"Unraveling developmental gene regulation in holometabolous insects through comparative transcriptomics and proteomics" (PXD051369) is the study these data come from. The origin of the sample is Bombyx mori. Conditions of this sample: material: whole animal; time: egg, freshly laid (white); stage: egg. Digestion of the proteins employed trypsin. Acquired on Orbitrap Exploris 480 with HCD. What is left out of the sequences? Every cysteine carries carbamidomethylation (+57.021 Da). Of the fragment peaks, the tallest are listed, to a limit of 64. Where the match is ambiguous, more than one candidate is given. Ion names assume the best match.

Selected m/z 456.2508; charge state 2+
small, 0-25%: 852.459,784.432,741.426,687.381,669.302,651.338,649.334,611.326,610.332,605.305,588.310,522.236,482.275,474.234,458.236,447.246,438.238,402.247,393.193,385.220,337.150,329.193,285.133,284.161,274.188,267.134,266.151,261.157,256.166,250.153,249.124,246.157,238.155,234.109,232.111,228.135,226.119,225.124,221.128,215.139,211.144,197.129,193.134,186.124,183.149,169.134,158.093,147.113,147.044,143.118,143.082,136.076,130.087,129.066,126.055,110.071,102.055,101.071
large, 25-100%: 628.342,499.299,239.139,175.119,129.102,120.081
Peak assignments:
| m/z | ion |
|---|---|
| 101.071 | immonium Q |
| 102.055 | immonium E |
| 143.082 | a1+ |
| 158.093 | y1-NH3+ |
| 175.119 | y1+ |
| 250.153 | y4++ |
| 256.166 | a2+ |
| 266.151 | b2-H2O+ |
| 267.134 | b2-NH3+ |
| 274.188 | y2+ |
| 284.161 | b2+ |
| 385.220 | y3-NH3+ |
| 402.247 | y3+ |
| 447.246 | precursor-H2O++ |
| 482.275 | y4-NH3+ |
| 499.299 | y4+ |
| 610.332 | y5-H2O+ |
| 628.342 | y5+ |
| 741.426 | y6+ |
Ranking: {"(ac)-QLEPQVR": "strong, 85%"}
Molecular formula: C39H66N12O13
Theoretical neutral mass: 910.4872 Da
Error: -0.2 ppm
Order not fixed by the main ion series: none